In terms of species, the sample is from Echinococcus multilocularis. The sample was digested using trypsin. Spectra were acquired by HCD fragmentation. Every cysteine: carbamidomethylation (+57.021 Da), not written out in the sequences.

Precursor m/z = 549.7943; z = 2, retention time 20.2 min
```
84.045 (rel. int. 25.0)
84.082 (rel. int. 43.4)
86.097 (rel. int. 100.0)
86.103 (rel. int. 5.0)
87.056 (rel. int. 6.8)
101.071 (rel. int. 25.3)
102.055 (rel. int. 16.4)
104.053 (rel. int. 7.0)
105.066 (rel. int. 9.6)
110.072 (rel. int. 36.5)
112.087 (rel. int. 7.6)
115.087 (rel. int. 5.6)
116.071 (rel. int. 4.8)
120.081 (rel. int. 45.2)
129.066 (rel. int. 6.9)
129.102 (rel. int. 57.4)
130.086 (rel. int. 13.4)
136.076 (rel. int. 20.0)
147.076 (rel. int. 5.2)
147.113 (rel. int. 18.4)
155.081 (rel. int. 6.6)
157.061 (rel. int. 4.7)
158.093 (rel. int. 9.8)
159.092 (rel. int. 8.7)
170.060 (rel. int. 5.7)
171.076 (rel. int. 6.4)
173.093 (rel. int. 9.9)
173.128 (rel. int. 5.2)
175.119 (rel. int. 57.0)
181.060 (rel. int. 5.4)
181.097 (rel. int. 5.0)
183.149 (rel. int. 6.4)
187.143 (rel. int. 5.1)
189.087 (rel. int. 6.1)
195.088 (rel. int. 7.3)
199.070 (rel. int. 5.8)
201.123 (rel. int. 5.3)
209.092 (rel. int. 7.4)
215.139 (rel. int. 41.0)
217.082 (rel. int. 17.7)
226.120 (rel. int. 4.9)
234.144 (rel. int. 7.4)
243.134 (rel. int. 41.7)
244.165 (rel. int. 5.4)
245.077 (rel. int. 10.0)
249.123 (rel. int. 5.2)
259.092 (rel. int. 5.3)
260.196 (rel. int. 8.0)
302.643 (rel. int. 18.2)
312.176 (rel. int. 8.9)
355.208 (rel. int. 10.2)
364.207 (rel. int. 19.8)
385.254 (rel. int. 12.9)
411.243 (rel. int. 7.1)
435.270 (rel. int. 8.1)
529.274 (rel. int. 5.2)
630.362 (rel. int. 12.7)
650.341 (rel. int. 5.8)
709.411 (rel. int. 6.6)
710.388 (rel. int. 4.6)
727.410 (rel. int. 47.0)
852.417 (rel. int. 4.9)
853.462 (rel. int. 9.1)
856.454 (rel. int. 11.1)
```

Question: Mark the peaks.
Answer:
mz,ion
175.119,y1 +R
385.254,y3 +PI
630.362,y6 +GST
727.410,y7 +P
364.207,y7++
856.454,y8 +E
243.134,b2 +IE
158.093,y1-NH3
710.388,y7-NH3
355.208,y7-H2O++
215.139,a2
84.045,immonium E-H2O
86.097,immonium L/I
102.055,immonium E
112.087,immonium R-NH3

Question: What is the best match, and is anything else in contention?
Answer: IEEPGSTPIR
Reliability: 99%

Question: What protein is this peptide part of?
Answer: RNA helicase (EmuJ_000789550, A0A068YDA2), residues 421 to 430.